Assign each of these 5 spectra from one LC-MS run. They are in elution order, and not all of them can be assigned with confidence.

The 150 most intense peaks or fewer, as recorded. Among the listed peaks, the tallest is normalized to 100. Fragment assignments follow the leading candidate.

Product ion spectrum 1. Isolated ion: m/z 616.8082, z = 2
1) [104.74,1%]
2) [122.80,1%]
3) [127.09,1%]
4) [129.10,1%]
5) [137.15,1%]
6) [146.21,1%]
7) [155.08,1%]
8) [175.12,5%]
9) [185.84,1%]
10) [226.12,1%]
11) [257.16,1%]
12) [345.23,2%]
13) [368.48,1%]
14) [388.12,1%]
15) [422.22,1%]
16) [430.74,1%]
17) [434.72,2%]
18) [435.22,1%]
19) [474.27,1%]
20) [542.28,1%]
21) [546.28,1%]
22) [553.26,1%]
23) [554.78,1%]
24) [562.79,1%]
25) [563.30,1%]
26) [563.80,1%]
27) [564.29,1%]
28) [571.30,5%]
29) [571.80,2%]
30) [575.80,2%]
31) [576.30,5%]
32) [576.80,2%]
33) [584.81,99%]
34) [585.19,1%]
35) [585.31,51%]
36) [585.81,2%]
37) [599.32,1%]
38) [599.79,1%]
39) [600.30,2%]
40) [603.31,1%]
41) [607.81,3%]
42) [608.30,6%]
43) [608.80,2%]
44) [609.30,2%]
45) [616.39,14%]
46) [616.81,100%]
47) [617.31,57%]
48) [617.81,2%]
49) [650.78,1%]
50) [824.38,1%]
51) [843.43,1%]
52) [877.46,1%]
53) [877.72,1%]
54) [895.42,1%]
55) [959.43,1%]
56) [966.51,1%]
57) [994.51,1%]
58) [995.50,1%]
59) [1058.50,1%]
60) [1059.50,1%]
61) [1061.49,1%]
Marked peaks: y1 +R = 175.12 | y3 +AV = 345.23 | y4 +E = 474.27 | y5 +E = 603.31 | y7++ +TR = 430.74 | b2 +GP = 155.08 | b3 +A = 226.12 | b9 = 959.43 | b10 +V = 1058.50 | y2-NH3 = 257.16 | y7-NH3 = 843.43 | y7-NH3++ = 422.22 | y9-NH3 = 1061.49 | b9-CH4SO = 895.42 | a2 = 127.09 | parent-CH4SO++ = 584.81 | parent-H2O++ = 607.81 | parent-NH3++ = 608.30 | parent++ = 616.81 | parent-CH4SO++ isotope = 585.31 | parent-CH4SO++ 2nd isotope = 585.81 | parent-NH3++ isotope = 608.80 | parent-NH3++ 2nd isotope = 609.30 | parent++ isotope = 617.31 | parent++ 2nd isotope = 617.81 | b10 isotope = 1059.50
Putative peptide: GPAM[Oxidation]TREEAVR (prob. 0.60)

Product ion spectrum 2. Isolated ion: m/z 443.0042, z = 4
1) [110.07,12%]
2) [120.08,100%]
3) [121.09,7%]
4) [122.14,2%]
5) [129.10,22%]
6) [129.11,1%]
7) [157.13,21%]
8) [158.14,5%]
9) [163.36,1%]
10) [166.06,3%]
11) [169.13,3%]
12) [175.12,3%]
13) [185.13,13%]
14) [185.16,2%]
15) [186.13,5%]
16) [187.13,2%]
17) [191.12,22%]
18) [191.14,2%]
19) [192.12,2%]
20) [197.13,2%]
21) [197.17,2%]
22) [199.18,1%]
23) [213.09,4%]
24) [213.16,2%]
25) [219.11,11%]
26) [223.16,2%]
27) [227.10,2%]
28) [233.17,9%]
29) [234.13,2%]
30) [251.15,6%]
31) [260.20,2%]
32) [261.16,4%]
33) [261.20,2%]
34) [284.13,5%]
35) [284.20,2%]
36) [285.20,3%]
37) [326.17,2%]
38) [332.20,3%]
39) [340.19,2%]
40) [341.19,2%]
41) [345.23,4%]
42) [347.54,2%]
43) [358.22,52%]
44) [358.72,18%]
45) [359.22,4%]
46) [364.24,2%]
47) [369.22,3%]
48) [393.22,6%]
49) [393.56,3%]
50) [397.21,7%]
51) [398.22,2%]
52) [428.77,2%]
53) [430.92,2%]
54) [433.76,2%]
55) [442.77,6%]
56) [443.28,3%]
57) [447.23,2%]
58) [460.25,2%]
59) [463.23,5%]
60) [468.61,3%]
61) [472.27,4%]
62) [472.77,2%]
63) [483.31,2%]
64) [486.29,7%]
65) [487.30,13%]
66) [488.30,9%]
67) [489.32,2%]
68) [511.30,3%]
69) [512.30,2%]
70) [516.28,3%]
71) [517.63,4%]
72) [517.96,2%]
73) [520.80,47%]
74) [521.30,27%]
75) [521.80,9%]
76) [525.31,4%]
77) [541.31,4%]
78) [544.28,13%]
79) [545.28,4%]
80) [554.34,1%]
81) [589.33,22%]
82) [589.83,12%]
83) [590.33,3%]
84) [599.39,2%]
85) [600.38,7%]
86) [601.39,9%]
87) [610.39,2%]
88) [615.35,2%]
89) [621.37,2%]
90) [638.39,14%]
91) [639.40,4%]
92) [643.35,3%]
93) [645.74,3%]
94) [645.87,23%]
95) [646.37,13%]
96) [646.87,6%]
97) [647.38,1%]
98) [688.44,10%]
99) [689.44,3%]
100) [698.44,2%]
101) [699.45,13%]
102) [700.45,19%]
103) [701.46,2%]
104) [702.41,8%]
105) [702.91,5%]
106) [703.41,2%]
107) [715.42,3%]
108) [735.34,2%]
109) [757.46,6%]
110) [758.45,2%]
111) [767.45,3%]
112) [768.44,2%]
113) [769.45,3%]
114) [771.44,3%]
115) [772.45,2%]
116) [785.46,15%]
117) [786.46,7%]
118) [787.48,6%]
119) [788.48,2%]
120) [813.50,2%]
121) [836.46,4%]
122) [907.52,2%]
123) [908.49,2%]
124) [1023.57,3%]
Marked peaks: y1 +R = 175.12 | y3 +VA = 345.23 | y4 +D = 460.25 | y6 +VR = 715.42 | y6++ = 358.22 | y8++ +LD = 472.27 | y9++ +P = 520.80 | y9+++ = 347.54 | y10++ +H = 589.33 | y10+++ = 393.22 | y11++ +I = 645.87 | y11+++ = 430.92 | y12++ +I = 702.41 | y12+++ = 468.61 | y13+++ +F = 517.63 | y14+++ +A = 541.31 | b2 +FA = 219.11 | y9-NH3 = 1023.57 | a2 = 191.12 | IH-CO internal = 223.16 | FI-CO internal = 233.17 | IH internal = 251.15 | FI internal = 261.16 | PLD internal = 326.17 | AFI internal = 332.20 | HPLD internal = 463.23 | immonium H = 110.07 | immonium F = 120.08 | immonium R = 129.11 | immonium F isotope = 121.09 | a2 isotope = 192.12 | y6++ isotope = 358.72 | y6++ 2nd isotope = 359.22 | y10+++ isotope = 393.56 | y8++ isotope = 472.77 | y13+++ isotope = 517.96 | y9++ isotope = 521.30 | y9++ 2nd isotope = 521.80 | y10++ isotope = 589.83 | y10++ 2nd isotope = 590.33 | y11++ isotope = 646.37 | y11++ 2nd isotope = 646.87 | y11++ 3rd isotope = 647.38 | y12++ isotope = 702.91 | y12++ 2nd isotope = 703.41
Putative peptide: FAFIIHPLDVRDVAR (prob. 0.99)
Explained intensity: 57%
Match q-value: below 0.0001
Source protein: Predicted amino acid dehydrogenase (SAMN02745219_02727, A0A1M6JXE3)
Location: 4-18

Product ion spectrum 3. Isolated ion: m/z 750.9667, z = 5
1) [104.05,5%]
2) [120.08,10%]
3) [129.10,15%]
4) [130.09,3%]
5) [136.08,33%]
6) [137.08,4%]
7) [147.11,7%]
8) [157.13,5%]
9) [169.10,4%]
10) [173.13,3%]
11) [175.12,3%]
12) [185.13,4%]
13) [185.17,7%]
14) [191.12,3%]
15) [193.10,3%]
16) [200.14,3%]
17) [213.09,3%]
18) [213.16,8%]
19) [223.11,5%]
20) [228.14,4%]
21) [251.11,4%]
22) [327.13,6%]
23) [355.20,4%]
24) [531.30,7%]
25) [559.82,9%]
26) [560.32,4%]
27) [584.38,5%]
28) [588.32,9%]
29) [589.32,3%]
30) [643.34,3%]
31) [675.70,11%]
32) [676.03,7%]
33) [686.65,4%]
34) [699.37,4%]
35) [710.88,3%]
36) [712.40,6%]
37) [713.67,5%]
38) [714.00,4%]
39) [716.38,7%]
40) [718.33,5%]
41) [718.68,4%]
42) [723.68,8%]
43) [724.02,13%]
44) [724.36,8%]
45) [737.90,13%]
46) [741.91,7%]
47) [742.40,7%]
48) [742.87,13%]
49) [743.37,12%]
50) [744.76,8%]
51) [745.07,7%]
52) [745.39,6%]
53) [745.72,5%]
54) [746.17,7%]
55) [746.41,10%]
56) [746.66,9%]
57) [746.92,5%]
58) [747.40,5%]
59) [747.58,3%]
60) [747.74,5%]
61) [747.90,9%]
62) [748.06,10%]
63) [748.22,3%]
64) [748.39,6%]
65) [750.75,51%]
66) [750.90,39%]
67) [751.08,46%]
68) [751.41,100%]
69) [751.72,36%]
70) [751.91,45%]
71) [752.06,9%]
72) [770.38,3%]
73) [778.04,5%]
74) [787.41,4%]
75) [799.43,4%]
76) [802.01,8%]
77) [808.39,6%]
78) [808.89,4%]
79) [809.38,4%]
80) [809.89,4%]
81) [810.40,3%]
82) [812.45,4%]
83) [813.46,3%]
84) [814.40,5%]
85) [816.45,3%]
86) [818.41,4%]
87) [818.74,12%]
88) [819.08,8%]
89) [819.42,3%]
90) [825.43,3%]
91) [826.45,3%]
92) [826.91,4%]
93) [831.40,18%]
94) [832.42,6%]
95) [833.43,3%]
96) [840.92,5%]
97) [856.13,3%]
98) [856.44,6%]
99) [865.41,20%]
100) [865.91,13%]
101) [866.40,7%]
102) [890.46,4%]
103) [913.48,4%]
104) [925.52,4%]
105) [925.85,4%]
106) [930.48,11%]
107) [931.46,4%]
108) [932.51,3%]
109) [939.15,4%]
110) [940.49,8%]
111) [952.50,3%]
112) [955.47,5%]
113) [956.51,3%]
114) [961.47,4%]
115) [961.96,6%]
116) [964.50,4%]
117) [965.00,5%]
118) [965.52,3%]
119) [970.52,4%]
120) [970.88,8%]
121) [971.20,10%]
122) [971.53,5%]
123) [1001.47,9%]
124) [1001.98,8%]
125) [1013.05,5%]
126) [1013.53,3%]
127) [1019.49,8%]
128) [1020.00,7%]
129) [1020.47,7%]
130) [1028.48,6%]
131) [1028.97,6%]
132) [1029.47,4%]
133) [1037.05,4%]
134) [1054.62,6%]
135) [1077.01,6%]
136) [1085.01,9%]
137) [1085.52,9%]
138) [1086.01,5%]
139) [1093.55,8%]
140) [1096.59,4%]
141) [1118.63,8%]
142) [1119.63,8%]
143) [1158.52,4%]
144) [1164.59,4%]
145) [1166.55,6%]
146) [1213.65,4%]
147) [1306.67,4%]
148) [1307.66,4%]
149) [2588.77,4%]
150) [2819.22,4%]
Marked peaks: y1 +K = 147.11 | y4 +PTW = 531.30 | y5 +G = 588.32 | y6 +Q = 716.38 | y7 +D = 831.40 | y8 +V = 930.48 | y9 +Y = 1093.55 | y10 +A = 1164.59 | y12 +AA = 1306.67 | b2 +VI = 213.16 | b14++ = 742.87 | b15++ +M = 808.39 | b16++ +N = 865.41 | b19++ +PDN = 1028.48 | b20++ +L = 1085.01 | b20+++ = 723.68 | b21++ +Y = 1166.55 | b21+++ = 778.04 | y1-H2O = 129.10 | y1-NH3 = 130.09 | y6-NH3 = 699.37 | y7-NH3 = 814.40 | a2 = 185.17 | parent-NH3^5 = 747.58 | NPD internal = 327.13 | immonium M = 104.05 | immonium Y = 136.08 | immonium Y isotope = 137.08 | y5 isotope = 589.32 | b20+++ isotope = 724.02 | b20+++ 2nd isotope = 724.36 | b14++ isotope = 743.37 | b15++ isotope = 808.89 | b15++ 2nd isotope = 809.38 | b15++ 3rd isotope = 809.89 | b16++ isotope = 865.91 | b20++ isotope = 1085.52 | b20++ 2nd isotope = 1086.01
Putative peptide: VIKSAAANAEHNYDMNPDNLYIAAAYVDQGPTWK (prob. 0.90)
Explained intensity: 26%
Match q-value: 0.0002
Source protein: Large ribosomal subunit protein uL22 (rplV, A0A1M6G8B6)
Location: 50-83

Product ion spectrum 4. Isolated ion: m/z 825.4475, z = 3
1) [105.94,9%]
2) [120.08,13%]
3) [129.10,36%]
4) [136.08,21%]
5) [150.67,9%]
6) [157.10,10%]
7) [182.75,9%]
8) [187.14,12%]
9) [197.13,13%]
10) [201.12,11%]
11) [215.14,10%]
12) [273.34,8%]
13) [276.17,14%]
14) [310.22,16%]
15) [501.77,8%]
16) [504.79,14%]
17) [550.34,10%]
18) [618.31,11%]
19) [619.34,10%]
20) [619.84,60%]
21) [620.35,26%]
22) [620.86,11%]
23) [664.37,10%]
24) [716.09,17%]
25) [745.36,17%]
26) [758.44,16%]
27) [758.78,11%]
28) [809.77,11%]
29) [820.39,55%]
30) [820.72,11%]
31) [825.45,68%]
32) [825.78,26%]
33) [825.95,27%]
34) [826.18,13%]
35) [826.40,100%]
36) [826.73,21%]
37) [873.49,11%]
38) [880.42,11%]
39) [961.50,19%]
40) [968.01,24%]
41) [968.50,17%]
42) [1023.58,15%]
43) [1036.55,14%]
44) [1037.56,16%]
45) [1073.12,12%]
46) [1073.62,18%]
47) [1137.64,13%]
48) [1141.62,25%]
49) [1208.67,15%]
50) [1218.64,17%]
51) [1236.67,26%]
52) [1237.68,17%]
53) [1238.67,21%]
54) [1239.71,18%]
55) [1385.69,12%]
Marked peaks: y2 +TR = 276.17 | y5 +IND = 618.31 | y10 = 1141.62 | y11 +P = 1238.67 | y11++ = 619.84 | b7 = 873.49 | b8 +Y = 1036.55 | b10 +LS = 1236.67 | b10-H2O = 1218.64 | a10 = 1208.67 | parent+++ = 825.45 | immonium F = 120.08 | immonium Y = 136.08 | y11++ isotope = 620.35 | parent+++ isotope = 825.78 | b8 isotope = 1037.56 | b10 isotope = 1237.68
Putative peptide: LFRDIVEYLSPPDVLVINDTR (prob. 0.90)
Explained intensity: 38%
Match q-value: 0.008
Source protein: S-adenosylmethionine:tRNA ribosyltransferase-isomerase (queA, A0A1M6H7H7)
Location: 49-69

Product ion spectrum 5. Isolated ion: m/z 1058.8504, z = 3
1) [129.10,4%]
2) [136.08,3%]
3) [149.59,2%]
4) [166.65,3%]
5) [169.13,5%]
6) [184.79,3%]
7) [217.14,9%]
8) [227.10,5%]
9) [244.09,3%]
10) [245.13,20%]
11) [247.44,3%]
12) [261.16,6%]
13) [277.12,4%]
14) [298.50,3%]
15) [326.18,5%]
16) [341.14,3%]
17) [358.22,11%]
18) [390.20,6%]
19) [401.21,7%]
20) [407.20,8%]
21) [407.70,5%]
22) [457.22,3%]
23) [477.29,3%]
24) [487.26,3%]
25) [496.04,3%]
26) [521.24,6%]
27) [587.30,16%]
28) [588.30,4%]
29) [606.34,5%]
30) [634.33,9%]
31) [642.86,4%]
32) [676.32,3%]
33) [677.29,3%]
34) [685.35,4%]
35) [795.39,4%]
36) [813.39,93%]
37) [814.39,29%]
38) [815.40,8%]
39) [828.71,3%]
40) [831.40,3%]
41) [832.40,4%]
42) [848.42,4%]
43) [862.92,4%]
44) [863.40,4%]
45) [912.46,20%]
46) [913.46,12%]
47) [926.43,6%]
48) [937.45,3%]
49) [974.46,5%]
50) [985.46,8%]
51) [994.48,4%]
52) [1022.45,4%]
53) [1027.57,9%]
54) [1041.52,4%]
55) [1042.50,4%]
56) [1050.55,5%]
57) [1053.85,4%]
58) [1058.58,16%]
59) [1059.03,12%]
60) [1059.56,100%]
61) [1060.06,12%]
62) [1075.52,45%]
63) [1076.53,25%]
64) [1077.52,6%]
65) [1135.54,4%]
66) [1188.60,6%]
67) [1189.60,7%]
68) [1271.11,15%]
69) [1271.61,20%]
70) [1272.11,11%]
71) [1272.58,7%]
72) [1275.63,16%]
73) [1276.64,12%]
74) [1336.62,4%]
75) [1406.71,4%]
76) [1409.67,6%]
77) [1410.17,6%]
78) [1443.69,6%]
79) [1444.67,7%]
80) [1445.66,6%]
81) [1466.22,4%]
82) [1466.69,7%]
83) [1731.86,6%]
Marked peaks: y3 +PER = 401.21 | y4 +W = 587.30 | y6 +PE = 813.39 | y6++ = 407.20 | y7 +V = 912.46 | y8 +Y = 1075.52 | y9 +I = 1188.60 | y10 +S = 1275.63 | y14 = 1731.86 | y21++ = 1271.11 | b2 +LM = 245.13 | b3 +L = 358.22 | b5 +FE = 634.33 | y6-H2O = 795.39 | b17-NH3++ = 985.46 | b18-H2O++ = 1041.52 | a2 = 217.14 | EP internal = 227.10 | LF internal = 261.16 | FE internal = 277.12 | LFE internal = 390.20 | MLFE internal = 521.24 | immonium Y = 136.08 | y6++ isotope = 407.70 | y4 isotope = 588.30 | y6 isotope = 814.39 | y6 2nd isotope = 815.40 | y7 isotope = 913.46 | y8 isotope = 1076.53 | y8 2nd isotope = 1077.52 | y9 isotope = 1189.60 | y21++ isotope = 1271.61 | y21++ 2nd isotope = 1272.11 | y10 isotope = 1276.64
Putative peptide: LMLFEPEDPDKKPDLMSIYVPEWPER (prob. 0.90)
Explained intensity: 58%
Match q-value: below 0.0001
Source protein: phosphoenolpyruvate carboxykinase (ATP) (SAMN02745219_01648, A0A1M6G6F9)
Location: 123-148

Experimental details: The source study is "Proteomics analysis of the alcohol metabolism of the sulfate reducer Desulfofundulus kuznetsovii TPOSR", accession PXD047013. Sample organism: Desulfofundulus sp. TPOSR. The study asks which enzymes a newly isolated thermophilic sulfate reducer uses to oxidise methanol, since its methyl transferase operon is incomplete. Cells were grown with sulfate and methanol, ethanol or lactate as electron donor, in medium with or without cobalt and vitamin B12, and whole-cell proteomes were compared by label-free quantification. Experimental condition: strain: TPOSR (DSM 110707); genome: GCF_011393055.1; material: cells; treatment: lactate (20 mM) as electron donor; time: mid-exponential phase. Digested with trypsin. Run on Orbitrap Exploris 480, fragmented with HCD.